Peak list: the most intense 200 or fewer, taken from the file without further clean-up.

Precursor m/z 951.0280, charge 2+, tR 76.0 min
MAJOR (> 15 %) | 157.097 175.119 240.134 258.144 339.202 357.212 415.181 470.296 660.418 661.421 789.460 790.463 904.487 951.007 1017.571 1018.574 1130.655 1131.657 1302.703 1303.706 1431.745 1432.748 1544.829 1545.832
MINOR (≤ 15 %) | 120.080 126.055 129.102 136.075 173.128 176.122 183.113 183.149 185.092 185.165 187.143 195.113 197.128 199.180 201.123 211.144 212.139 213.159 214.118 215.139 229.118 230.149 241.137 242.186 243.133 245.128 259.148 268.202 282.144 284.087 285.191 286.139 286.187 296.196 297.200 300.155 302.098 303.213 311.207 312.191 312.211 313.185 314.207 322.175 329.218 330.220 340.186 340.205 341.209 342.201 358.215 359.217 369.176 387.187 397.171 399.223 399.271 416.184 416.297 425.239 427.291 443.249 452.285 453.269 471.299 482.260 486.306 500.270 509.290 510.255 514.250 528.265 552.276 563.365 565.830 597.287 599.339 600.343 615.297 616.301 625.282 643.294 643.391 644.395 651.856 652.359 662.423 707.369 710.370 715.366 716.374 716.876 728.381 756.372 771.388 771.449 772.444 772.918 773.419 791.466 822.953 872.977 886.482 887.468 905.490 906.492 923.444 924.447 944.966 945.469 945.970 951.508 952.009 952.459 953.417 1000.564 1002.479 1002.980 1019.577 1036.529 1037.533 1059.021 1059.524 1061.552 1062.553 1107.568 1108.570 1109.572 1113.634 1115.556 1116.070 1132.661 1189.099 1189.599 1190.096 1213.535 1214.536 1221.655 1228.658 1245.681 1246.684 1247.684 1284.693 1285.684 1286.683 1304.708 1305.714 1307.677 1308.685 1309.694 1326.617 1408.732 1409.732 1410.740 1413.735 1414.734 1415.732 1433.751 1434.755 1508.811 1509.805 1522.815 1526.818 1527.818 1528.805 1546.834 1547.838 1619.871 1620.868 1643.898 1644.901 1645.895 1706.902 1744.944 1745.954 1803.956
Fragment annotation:
y1 +R: 175.12
y2 +K: 303.21
y3 +L: 416.30
y4 +F: 563.37
y5 +P: 660.42
y6 +E: 789.46
y7 +D: 904.49
y8 +L: 1017.57
y8 2+: 509.29
y9 +I: 1130.66
y9 2+: 565.83
y10 +D: 1245.68
y11 +G: 1302.70
y11 2+: 651.86
y12 +E: 1431.75
y12 2+: 716.37
y13 +L: 1544.83
y13 2+: 772.92
y14 +V: 1643.90
y15 +T: 1744.94
y15 2+: 872.98
b1 +[+43.0058]-L: 157.10
b2 +T: 258.14
b3 +V: 357.21
b4 +L: 470.30
b5 +E: 599.34
b7 +GD: 771.39
y2-NH3: 286.19
y3-NH3: 399.27
y5-NH3: 643.39
y6-H2O: 771.45
y7-H2O: 886.48
y7-NH3: 887.47
y9-NH3: 1113.63
y10-NH3: 1228.66
y11-H2O: 1284.69
y11-NH3: 1285.68
y12-H2O: 1413.74
y12-H2O 2+: 707.37
y13-H2O: 1526.82
b2-H2O: 240.13
b3-H2O: 339.20
b4-H2O: 452.29
a1: 129.10
a2: 230.15
a3: 329.22
internal TV-CO: 173.13
internal TV-H2O: 183.11
internal VL-CO: 185.17
internal TV: 201.12
internal VL: 213.16
internal LE-CO: 215.14
internal DI: 229.12
internal LK: 242.19
internal LE: 243.13
internal PF: 245.13
internal LEG-H2O: 282.14
internal EGD-H2O: 284.09
internal GDI: 286.14
internal TVL-H2O: 296.20
internal LEG: 300.16
internal EGD: 302.10
internal TVL: 314.21
internal VLE: 342.20
internal PFL: 358.22
internal VLEG: 399.22
internal LEGD: 415.18
internal TVLE: 443.25
internal PFLK: 486.31
imm(F): 120.08
y1 M+1: 176.12
b2-H2O M+1: 241.14
b2 M+1: 259.15
internal TVL-H2O M+1: 297.20
a3 M+1: 330.22
b3-H2O M+1: 340.21
b3-H2O M+2: 341.21
internal PFL M+1: 359.22
internal LEGD M+1: 416.18
b4 M+1: 471.30
b5 M+1: 600.34
y5-NH3 M+1: 644.40
y11 2+ M+1: 652.36
y5 M+1: 661.42
y5 M+2: 662.42
y12 2+ M+1: 716.88
y13 2+ M+1: 773.42
y6 M+1: 790.46
y6 M+2: 791.47
y7 M+1: 905.49
y7 M+2: 906.49
y8 M+1: 1018.57
y8 M+2: 1019.58
y9 M+1: 1131.66
y9 M+2: 1132.66
y10 M+1: 1246.68
y10 M+2: 1247.68
y11-NH3 M+1: 1286.68
y11 M+1: 1303.71
y11 M+2: 1304.71
y11 M+3: 1305.71
y12-H2O M+1: 1414.73
y12-H2O M+2: 1415.73
y12 M+1: 1432.75
y12 M+2: 1433.75
y12 M+3: 1434.76
y13-H2O M+1: 1527.82
y13 M+1: 1545.83
y13 M+2: 1546.83
y13 M+3: 1547.84
y14 M+1: 1644.90
y14 M+2: 1645.90
y15 M+1: 1745.95
Sequence: [+43.0058]-LTVLEGDILDEPFLKR (prob. 0.99)
Precursor mass error: +5.7 ppm; Explained intensity: 86%; Order not fixed by the main ion series: none

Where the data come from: The sample material stems from Homo sapiens. The proteins had been digested by trypsin. Fragmentation was carried out by HCD.